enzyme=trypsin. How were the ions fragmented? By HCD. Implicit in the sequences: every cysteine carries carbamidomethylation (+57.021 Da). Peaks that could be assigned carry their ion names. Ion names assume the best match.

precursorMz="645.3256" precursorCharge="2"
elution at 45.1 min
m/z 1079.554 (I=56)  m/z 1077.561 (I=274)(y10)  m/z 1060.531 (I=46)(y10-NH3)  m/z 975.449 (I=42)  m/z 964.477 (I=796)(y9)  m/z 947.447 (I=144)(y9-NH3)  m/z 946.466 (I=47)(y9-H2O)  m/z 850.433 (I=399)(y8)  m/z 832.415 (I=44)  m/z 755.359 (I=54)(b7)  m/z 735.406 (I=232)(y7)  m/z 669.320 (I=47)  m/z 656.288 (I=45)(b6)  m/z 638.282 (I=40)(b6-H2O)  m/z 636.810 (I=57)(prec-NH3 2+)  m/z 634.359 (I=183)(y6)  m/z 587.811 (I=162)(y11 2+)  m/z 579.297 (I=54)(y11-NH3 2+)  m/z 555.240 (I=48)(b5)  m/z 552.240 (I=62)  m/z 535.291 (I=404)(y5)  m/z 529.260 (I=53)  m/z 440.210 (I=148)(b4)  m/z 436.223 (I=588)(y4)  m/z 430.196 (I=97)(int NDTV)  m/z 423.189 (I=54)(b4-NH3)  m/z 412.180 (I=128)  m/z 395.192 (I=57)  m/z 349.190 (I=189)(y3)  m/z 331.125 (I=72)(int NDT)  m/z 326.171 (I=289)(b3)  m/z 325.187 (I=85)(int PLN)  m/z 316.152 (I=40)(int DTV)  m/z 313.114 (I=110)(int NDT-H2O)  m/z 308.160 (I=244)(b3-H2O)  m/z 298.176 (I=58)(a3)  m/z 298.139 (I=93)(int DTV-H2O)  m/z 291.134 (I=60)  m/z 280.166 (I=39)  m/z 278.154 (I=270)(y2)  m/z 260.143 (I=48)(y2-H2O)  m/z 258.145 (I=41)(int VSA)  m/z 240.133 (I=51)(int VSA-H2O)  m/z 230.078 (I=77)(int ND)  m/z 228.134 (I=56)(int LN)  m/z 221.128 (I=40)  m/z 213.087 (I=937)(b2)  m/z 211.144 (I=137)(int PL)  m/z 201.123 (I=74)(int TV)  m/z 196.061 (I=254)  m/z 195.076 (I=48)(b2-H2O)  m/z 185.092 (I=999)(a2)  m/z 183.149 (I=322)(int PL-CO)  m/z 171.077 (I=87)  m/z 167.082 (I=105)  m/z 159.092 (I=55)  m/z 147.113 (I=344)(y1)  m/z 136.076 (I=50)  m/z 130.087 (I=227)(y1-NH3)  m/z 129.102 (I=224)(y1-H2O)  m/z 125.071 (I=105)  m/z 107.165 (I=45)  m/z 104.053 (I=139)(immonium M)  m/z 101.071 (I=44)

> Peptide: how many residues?
The peptide is 12 residues long.

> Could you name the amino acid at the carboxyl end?
K, lysine.

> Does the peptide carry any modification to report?
Negative.

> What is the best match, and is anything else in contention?
1. DPLNDTVVSAMK [0.99]